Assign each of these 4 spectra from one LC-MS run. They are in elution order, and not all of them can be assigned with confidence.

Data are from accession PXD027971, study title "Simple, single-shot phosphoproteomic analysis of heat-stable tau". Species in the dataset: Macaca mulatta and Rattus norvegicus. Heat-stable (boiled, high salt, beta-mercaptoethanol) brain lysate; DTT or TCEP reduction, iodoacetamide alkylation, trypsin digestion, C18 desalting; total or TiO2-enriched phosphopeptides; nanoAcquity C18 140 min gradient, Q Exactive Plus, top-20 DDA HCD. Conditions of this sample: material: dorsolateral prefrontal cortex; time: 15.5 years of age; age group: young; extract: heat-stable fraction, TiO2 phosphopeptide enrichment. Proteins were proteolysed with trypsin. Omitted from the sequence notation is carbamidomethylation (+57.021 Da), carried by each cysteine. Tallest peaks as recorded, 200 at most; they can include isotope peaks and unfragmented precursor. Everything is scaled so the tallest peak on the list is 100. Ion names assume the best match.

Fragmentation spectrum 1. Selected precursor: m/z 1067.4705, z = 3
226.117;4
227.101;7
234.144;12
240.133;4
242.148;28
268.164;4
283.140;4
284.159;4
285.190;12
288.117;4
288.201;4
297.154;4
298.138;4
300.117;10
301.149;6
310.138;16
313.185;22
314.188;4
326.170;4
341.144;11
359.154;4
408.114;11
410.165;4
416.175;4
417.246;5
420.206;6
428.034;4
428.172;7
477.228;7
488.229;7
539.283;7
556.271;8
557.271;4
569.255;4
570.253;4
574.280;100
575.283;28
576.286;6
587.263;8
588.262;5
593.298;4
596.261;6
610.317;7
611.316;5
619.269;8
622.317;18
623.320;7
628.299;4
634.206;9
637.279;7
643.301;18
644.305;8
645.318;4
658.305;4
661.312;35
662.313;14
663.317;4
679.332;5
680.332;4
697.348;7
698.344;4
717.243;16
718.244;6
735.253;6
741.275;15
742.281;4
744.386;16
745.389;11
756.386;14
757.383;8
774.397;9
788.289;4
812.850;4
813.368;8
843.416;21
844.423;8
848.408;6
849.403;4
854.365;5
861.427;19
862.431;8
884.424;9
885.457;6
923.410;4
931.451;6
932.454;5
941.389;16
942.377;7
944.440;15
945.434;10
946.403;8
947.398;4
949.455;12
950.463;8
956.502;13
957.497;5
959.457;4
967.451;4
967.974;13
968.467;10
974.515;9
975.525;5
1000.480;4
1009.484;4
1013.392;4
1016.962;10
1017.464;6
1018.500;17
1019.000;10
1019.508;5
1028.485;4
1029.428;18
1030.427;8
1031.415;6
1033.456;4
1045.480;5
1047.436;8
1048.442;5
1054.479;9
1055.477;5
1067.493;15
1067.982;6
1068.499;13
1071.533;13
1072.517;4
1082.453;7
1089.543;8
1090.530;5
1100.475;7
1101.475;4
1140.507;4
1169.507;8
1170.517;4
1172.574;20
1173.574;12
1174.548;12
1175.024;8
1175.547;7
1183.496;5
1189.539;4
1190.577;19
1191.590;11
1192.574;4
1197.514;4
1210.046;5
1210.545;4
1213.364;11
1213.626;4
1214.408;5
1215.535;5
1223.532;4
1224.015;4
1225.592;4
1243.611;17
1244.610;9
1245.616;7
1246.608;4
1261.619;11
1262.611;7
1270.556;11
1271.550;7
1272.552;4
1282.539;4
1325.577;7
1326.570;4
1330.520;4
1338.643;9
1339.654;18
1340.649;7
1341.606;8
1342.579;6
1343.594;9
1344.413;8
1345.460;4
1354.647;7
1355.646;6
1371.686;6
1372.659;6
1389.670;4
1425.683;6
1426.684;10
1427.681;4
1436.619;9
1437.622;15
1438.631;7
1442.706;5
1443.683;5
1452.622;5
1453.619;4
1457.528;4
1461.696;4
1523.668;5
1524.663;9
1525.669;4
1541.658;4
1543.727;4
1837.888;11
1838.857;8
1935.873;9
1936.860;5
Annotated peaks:
* 226.117 = internal-PAG
* 227.101 = internal-PE
* 234.144 = y2
* 242.148 = b3
* 283.140 = internal-TAQ-H2O
* 285.190 = a4
* 288.117 = internal-ASE
* 297.154 = internal-PAGA
* 298.138 = internal-APE
* 301.149 = internal-TAQ
* 313.185 = b4
* 314.188 = b4 isotope
* 341.144 = internal-PGGE
* 408.114 = internal-PET(ph)
* 416.175 = internal-QATD
* 420.206 = y4
* 477.228 = y5
* 539.283 = b6
* 556.271 = y6-H2O
* 557.271 = y6-H2O isotope
* 574.280 = y6
* 575.283 = y6 isotope
* 576.286 = y6 2nd isotope
* 622.317 = b7-H3PO4
* 623.320 = b7-H3PO4 isotope
* 634.206 = internal-PET(ph)PE
* 643.301 = y7-H3PO4
* 644.305 = y7-H3PO4 isotope
* 735.253 = internal-PET(ph)PET
* 741.275 = y7
* 742.281 = y7 isotope
* 756.386 = y8-H3PO4
* 757.383 = y8-H3PO4 isotope
* 812.850 = y16-NH3 2+
* 843.416 = y9-H3PO4
* 844.423 = y9-H3PO4 isotope
* 848.408 = b9-H3PO4
* 854.365 = y8
* 941.389 = y9
* 944.440 = y20-H3PO4 2+
* 946.403 = b9
* 949.455 = b10-H3PO4
* 950.463 = b10-H3PO4 isotope
* 956.502 = y10-H3PO4
* 1028.485 = y22-H3PO4 2+
* 1029.428 = b10-H2O
* 1030.427 = b10-H2O isotope
* 1047.436 = b10
* 1048.442 = b10 isotope
* 1054.479 = y10
* 1055.477 = y10 isotope
* 1071.533 = y11-H3PO4
* 1169.507 = y11
* 1170.517 = y11 isotope
* 1172.574 = y12-H3PO4
* 1173.574 = y12-H3PO4 isotope
* 1197.514 = b12-H2O
* 1215.535 = b12
* 1243.611 = y13-H3PO4
* 1244.610 = y13-H3PO4 isotope
* 1245.616 = y13-H3PO4 2nd isotope
* 1270.556 = y12
* 1271.550 = y12 isotope
* 1272.552 = y12 2nd isotope
* 1325.577 = b14-H2O
* 1326.570 = b14-H2O isotope
* 1341.606 = y13
* 1343.594 = b14
* 1371.686 = y14-H3PO4
* 1442.706 = y15-H3PO4
* 1452.622 = y14-NH3
* 1453.619 = y14-NH3 isotope
* 1461.696 = b16-H3PO4
* 1523.668 = y15-NH3
* 1524.663 = y15-NH3 isotope
* 1525.669 = y15-NH3 2nd isotope
* 1541.658 = b16-H2O
Assignment: AGLAPET(ph)PETPAGASETAQATDLSLS(ph)PGGESK (confidence 0.95)
Order not shown by the fragments: A1-L3, P5-E6, T7-E9, P11-A12, G13-A14, S15-Q19, G29-E30, S31-K32

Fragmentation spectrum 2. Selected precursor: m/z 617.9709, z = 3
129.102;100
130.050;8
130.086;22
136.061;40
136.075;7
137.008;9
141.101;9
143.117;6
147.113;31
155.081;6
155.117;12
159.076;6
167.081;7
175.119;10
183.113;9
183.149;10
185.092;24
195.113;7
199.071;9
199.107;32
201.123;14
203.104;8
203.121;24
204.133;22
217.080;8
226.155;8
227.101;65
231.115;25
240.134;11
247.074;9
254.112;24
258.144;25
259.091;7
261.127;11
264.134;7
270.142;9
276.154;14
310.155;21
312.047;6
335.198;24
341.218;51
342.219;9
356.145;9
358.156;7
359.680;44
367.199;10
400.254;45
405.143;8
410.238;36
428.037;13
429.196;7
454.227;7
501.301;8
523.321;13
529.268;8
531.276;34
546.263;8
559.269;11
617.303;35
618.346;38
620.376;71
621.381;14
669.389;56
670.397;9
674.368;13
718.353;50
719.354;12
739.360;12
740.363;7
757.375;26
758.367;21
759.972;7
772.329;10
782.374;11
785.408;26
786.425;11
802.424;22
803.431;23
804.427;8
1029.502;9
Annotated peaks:
* 129.102 = y1-H2O
* 130.086 = y1-NH3
* 147.113 = y1
* 204.133 = y2
* 247.074 = b2
* 335.198 = y7 2+
* 400.254 = y4
* 405.143 = b4
* 501.301 = y5
* 669.389 = y7
* 670.397 = y7 isotope
* 772.329 = b8-H2O
Assignment: MDSAVQASLS(ph)LPATPVGK (confidence 0.50); MDSAVQAS(ph)LSLPATPVGK (confidence 0.40)
Positional isomers that this scan does not fully resolve.

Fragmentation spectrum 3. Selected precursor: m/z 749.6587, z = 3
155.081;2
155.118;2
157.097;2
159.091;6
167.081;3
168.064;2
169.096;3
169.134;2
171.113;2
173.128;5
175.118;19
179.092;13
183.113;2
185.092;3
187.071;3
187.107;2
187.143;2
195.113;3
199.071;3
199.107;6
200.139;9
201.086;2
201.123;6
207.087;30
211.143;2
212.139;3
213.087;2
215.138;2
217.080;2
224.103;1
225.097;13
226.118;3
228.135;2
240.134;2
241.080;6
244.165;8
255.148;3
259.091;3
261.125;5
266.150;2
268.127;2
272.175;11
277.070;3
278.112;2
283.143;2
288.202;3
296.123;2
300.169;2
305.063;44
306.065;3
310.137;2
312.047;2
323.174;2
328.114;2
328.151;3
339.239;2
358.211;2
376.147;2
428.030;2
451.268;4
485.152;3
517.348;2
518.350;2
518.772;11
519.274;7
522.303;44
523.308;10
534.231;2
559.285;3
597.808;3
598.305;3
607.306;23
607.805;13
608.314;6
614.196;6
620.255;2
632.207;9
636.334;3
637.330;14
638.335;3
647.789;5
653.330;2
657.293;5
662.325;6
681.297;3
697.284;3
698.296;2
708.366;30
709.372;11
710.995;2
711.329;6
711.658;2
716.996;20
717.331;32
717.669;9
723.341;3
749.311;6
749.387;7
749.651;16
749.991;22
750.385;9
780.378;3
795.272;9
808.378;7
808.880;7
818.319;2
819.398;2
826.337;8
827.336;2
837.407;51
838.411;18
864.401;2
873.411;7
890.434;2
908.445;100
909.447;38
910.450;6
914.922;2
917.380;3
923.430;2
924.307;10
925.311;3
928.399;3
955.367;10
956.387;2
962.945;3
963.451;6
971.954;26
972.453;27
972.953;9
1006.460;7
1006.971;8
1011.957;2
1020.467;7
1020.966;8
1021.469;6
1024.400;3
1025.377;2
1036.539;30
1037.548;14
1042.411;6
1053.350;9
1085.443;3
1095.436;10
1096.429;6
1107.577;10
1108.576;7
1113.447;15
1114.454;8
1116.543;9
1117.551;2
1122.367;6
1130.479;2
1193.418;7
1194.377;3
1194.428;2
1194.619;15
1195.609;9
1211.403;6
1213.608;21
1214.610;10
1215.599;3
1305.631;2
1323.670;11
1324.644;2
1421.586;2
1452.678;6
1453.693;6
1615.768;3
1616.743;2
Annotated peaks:
* 171.113 = internal-PT-CO
* 175.118 = y1
* 187.071 = internal-AD
* 199.071 = internal-ES-H2O
* 199.107 = internal-PT
* 200.139 = internal-AK
* 201.086 = internal-AE
* 207.087 = b2-H3PO4
* 217.080 = internal-ES
* 241.080 = internal-EE-H2O
* 259.091 = internal-EE
* 277.070 = a2
* 288.202 = y2
* 305.063 = b2
* 306.065 = b2 isotope
* 310.137 = internal-PTE-H2O
* 328.151 = internal-PTE
* 451.268 = y3
* 485.152 = b4-H2O
* 518.772 = y9 2+
* 519.274 = y9 2+ isotope
* 522.303 = y4
* 523.308 = y4 isotope
* 534.231 = b5-H3PO4
* 597.808 = y11 2+
* 598.305 = y11 2+ isotope
* 614.196 = b5-H2O
* 620.255 = internal-PTEYE
* 632.207 = b5
* 637.330 = y5
* 638.335 = y5 isotope
* 653.330 = y12-H2O 2+
* 662.325 = y12 2+
* 697.284 = b6-H3PO4
* 708.366 = y6
* 709.372 = y6 isotope
* 716.996 = parent-H3PO4 3+
* 717.331 = parent-H3PO4 3+ isotope
* 717.669 = parent-H3PO4 3+ 2nd isotope
* 749.651 = parent 3+
* 749.991 = parent 3+ isotope
* 795.272 = b6
* 808.378 = y14 2+
* 808.880 = y14 2+ isotope
* 819.398 = y7-H2O
* 826.337 = b7-H3PO4
* 827.336 = b7-H3PO4 isotope
* 837.407 = y7
* 838.411 = y7 isotope
* 864.401 = y15-NH3 2+
* 890.434 = y8-H2O
* 908.445 = y8
* 909.447 = y8 isotope
* 910.450 = y8 2nd isotope
* 914.922 = y16-NH3 2+
* 923.430 = y16 2+
* 924.307 = b7
* 925.311 = b7 isotope
* 955.367 = b8-H3PO4
* 962.945 = y17-H2O 2+
* 963.451 = y17-NH3 2+
* 971.954 = y17 2+
* 972.453 = y17 2+ isotope
* 972.953 = y17 2+ 2nd isotope
* 1006.460 = y18-H3PO4 2+
* 1036.539 = y9
* 1037.548 = y9 isotope
* 1042.411 = b9-H3PO4
* 1053.350 = b8
* 1107.577 = y10
* 1108.576 = y10 isotope
* 1113.447 = b10-H3PO4
* 1114.454 = b10-H3PO4 isotope
* 1122.367 = b9-H2O
* 1193.418 = b10-H2O
* 1194.428 = b10-H2O isotope
* 1194.619 = y11
* 1305.631 = y12-H2O
* 1323.670 = y12
* 1452.678 = y13
* 1453.693 = y13 isotope
* 1615.768 = y14
Assignment: HS(ph)PTEYEESAKAEADAYIR (confidence 0.98)
Order not shown by the fragments: H1-S2, T4-E5

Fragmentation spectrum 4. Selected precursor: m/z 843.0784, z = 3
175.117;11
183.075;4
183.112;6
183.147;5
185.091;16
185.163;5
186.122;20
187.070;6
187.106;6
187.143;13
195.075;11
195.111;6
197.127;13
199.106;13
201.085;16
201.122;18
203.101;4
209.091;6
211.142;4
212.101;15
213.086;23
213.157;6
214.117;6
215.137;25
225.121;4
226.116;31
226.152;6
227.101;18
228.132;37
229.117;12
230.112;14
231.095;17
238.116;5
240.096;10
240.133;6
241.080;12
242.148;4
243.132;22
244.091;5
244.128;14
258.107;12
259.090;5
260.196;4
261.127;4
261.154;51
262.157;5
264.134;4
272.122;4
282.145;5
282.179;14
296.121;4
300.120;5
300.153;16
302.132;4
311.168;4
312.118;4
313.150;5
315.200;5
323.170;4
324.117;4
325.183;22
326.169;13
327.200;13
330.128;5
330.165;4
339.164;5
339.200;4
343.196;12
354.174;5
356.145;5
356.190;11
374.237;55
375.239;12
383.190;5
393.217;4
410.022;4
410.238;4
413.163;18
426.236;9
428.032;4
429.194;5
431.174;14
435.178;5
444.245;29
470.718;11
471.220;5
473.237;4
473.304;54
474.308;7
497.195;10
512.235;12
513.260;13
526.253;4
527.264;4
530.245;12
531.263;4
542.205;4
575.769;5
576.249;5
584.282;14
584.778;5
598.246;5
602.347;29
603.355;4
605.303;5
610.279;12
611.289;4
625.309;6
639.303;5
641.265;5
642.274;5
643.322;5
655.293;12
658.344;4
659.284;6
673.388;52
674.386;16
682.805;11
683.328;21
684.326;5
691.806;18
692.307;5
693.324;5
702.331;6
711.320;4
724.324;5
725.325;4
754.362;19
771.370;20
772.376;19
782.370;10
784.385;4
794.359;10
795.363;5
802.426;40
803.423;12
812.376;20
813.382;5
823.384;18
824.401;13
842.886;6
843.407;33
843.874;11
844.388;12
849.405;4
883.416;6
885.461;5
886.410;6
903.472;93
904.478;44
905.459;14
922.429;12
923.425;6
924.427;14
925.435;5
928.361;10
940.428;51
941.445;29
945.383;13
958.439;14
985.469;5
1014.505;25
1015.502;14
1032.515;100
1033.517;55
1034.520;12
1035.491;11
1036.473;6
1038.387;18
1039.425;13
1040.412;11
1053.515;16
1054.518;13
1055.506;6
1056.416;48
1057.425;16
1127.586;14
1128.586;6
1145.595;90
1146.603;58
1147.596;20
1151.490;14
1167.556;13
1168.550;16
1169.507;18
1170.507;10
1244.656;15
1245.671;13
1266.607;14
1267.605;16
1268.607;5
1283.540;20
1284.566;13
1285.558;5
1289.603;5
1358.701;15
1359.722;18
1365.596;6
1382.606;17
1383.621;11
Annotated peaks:
* 183.075 = internal-EA-H2O
* 185.163 = internal-VL-CO
* 186.122 = internal-NV-CO
* 187.143 = a2
* 197.127 = b2-H2O
* 201.085 = internal-EA
* 201.122 = internal-EV-CO
* 203.101 = internal-TE-CO
* 212.101 = internal-TQ-H2O
* 213.086 = internal-TE-H2O
* 213.157 = internal-VL
* 214.117 = internal-NV
* 215.137 = b2
* 225.121 = internal-LE-H2O
* 228.132 = internal-LN
* 229.117 = internal-EV
* 230.112 = internal-TQ
* 231.095 = internal-TE
* 240.096 = internal-EQ-H2O
* 242.148 = internal-QL
* 243.132 = internal-LE
* 244.128 = y2-NH3
* 258.107 = internal-EQ
* 261.154 = y2
* 262.157 = y2 isotope
* 282.145 = internal-AEV-H2O
* 300.153 = internal-AEV
* 302.132 = internal-TEA
* 312.118 = internal-EAE-H2O
* 315.200 = a3
* 325.183 = b3-H2O
* 326.169 = b3-NH3
* 327.200 = internal-LNV
* 330.128 = internal-EAE
* 343.196 = b3
* 356.190 = internal-QLN
* 374.237 = y3
* 375.239 = y3 isotope
* 426.236 = b4-H2O
* 429.194 = internal-EAEV
* 431.174 = internal-ETEA
* 444.245 = b4
* 473.304 = y4
* 474.308 = y4 isotope
* 513.260 = b5-H2O
* 602.347 = y5
* 603.355 = y5 isotope
* 673.388 = y6
* 674.386 = y6 isotope
* 802.426 = y7
* 803.423 = y7 isotope
* 885.461 = y8-H2O
* 903.472 = y8
* 904.478 = y8 isotope
* 928.361 = b8
* 958.439 = b9-H3PO4
* 1014.505 = y9-H2O
* 1015.502 = y9-H2O isotope
* 1032.515 = y9
* 1033.517 = y9 isotope
* 1034.520 = y9 2nd isotope
* 1056.416 = b9
* 1057.425 = b9 isotope
* 1127.586 = y10-H2O
* 1128.586 = y10-H2O isotope
* 1145.595 = y10
* 1146.603 = y10 isotope
* 1151.490 = b10-H2O
* 1169.507 = b10
* 1170.507 = b10 isotope
* 1244.656 = y11
* 1283.540 = b11
* 1358.701 = y12
* 1365.596 = b12-NH3
* 1382.606 = b12
* 1383.621 = b12 isotope
Assignment: LTQTSS(ph)TEQLNVLETEAEVLNK (confidence 0.40); LTQTS(ph)STEQLNVLETEAEVLNK (confidence 0.30); LTQTSST(ph)EQLNVLETEAEVLNK (confidence 0.25)
Positional isomers that this scan does not fully resolve.